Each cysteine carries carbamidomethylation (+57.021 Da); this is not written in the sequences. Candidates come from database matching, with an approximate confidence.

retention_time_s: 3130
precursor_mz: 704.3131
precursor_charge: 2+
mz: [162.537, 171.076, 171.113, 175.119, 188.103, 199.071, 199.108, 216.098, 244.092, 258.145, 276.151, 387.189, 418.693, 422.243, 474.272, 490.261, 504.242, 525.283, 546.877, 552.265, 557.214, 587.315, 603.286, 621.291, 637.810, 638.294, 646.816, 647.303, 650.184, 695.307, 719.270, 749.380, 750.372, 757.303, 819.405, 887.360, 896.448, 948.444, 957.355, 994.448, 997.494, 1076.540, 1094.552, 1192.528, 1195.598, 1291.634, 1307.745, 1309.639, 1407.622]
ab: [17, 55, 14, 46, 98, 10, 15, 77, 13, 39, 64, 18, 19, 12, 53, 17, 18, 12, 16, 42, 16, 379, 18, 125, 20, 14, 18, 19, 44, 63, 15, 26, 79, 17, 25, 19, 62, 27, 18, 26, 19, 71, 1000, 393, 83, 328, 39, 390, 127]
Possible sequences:
- NTPTFKS[Phospho]FEEK | secure, 99%
Mods: phosphorylation on S7 | Elemental formula: C60H91N14O23P | Theoretical neutral mass: 1406.6119 Da | Explained intensity: 58% | Bond coverage: 6 of 10 | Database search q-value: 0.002 | Precursor neutral mass: 1406.612 Da | Order not fixed by the main ion series: P3-T4, F5-K6, F8-E9, E10-K11
Fragment ions:
m/z 276.151: y2+
m/z 552.265: y4+
m/z 719.270: y5+
m/z 994.448: y7+
m/z 1192.528: y9+
m/z 647.303: y10++
m/z 216.098: b2+
m/z 258.145: y2-H2O+
m/z 387.189: y3-H2O+
m/z 621.291: y5-H3PO4+
m/z 749.380: y6-H3PO4+
m/z 896.448: y7-H3PO4+
m/z 997.494: y8-H3PO4+
m/z 1094.552: y9-H3PO4+
m/z 1195.598: y10-H3PO4+
m/z 638.294: y10-H2O++
m/z 199.071: b2-NH3+
m/z 188.103: a2+
m/z 695.307: parent-H2O++
m/z 1407.622: parent+
m/z 171.113: TP-CO internal
m/z 199.108: TP internal
m/z 474.272: PTFK internal

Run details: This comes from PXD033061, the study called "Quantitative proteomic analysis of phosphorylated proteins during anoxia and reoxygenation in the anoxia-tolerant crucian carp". This sample is of Carassius carassius origin. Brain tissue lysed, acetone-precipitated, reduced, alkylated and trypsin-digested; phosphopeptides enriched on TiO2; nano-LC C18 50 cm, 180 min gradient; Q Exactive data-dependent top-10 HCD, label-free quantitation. Sample conditions: material: brain; extract: phosphopeptides (TiO2 enrichment). The digestion used trypsin. The instrument was Q Exactive.